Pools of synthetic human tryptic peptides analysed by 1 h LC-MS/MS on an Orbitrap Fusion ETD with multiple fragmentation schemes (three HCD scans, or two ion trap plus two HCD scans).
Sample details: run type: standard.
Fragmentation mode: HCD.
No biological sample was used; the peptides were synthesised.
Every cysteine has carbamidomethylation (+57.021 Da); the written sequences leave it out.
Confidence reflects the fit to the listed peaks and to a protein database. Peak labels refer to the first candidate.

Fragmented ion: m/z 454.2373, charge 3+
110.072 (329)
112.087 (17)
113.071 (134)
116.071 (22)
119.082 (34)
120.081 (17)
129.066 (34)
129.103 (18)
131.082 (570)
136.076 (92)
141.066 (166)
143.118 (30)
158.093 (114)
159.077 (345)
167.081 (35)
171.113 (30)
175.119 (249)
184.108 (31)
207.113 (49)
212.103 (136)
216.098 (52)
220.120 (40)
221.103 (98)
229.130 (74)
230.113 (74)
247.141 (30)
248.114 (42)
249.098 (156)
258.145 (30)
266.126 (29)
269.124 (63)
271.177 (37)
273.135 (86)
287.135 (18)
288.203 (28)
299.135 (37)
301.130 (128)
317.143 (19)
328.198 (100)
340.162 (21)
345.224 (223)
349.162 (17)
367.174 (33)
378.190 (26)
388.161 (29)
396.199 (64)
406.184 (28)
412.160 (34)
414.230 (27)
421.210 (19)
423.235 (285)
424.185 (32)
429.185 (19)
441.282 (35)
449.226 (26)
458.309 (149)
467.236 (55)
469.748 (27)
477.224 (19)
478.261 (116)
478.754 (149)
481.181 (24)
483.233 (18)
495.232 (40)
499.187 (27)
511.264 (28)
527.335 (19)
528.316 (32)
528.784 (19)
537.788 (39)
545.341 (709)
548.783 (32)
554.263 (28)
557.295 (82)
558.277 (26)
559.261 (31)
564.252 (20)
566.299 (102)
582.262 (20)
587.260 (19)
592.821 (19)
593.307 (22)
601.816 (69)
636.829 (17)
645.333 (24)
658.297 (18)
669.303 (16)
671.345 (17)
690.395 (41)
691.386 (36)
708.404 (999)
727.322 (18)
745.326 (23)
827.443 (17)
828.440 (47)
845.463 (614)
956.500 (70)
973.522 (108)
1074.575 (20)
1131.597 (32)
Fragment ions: 110.072: Imm-H | 112.087: Imm-R-NH3 | 129.066: int AG | 131.082: a2 | 136.076: Imm-Y | 141.066: b2-H2O | 143.118: int IG-CO | 158.093: y1-NH3 | 159.077: b2 | 171.113: int IG | 175.119: y1 | 212.103: b3-H2O | 216.098: int SAG | 230.113: b3 | 258.145: int SIG | 266.126: int QH | 269.124: b4-H2O | 271.177: y2-NH3 | 273.135: int HY-CO | 287.135: b4 | 288.203: y2 | 301.130: int HY | 317.143: int SAGT | 328.198: y3-NH3 | 345.224: y3 | 349.162: int TQH-H2O | 367.174: int TQH | 388.161: int HYS | 414.230: y7-H2O++ | 421.210: int YSIG | 423.235: y7++ | 429.185: int QHY | 441.282: y4-NH3 | 458.309: y4 | 478.261: y8-H2O++ | 478.754: y8-NH3++ | 527.335: y5-H2O | 528.316: y5-NH3 | 528.784: y9-H2O++ | 537.788: y9++ | 545.341: y5 | 557.295: y10-H2O++ | 566.299: y10++ | 593.307: y11-NH3++ | 601.816: y11++ | 645.333: y12++ | 690.395: y6-H2O | 708.404: y6 | 828.440: y7-NH3 | 845.463: y7 | 956.500: y8-NH3 | 973.522: y8 | 1074.575: y9 | 1131.597: y10
Call: ASAGTQHYSIGLR
Confidence in the match: 0.99
Close rivals: none close
Monoisotopic mass: 1359.6895 Da
Precursor error: +0.4 ppm
Share of listed intensity explained: 81%
Observed mass: 1359.690 Da